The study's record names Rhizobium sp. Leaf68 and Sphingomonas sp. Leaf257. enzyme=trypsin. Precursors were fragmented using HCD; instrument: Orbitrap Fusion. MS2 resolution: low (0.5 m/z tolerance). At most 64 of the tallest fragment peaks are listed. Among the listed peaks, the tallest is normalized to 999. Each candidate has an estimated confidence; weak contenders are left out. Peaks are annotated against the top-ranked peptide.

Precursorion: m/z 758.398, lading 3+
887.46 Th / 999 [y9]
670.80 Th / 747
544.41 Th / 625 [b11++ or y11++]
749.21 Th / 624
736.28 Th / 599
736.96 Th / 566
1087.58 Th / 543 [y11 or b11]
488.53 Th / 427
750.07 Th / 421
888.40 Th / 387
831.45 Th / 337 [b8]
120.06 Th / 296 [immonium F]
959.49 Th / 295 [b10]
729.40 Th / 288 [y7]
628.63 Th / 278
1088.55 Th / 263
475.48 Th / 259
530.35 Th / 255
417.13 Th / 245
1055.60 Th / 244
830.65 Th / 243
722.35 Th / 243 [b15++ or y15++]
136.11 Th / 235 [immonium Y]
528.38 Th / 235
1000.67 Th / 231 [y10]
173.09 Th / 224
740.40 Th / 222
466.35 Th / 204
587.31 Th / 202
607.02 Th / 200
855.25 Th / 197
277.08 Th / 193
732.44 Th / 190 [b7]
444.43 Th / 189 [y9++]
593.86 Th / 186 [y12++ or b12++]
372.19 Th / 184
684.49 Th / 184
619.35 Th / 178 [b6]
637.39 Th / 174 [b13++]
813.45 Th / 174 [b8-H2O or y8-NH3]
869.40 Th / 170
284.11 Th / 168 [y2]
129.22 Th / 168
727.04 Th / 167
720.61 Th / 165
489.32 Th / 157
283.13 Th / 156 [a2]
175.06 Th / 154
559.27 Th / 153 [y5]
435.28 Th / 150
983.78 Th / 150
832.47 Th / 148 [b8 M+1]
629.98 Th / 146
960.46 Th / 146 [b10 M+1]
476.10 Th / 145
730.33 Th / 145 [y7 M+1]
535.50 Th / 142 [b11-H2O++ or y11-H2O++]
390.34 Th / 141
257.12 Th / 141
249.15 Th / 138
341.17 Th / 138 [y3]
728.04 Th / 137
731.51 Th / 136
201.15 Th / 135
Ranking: {"FYGGHGIVGAQVSLGTGLAFGHK": 0.99}
Modified residues: none | Calculated mass: 2272.1753 Da | Bond coverage: 10 of 22 | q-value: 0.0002 | Source protein: Pyruvate dehydrogenase E1 component subunit alpha (pdhA, A0A147HUL1) | Position in protein: 134-156 | Order not shown by the fragments: F1-G6, G9-A10, Q11-S13, G15-T16, G17-L18, A19-F20, H22-K23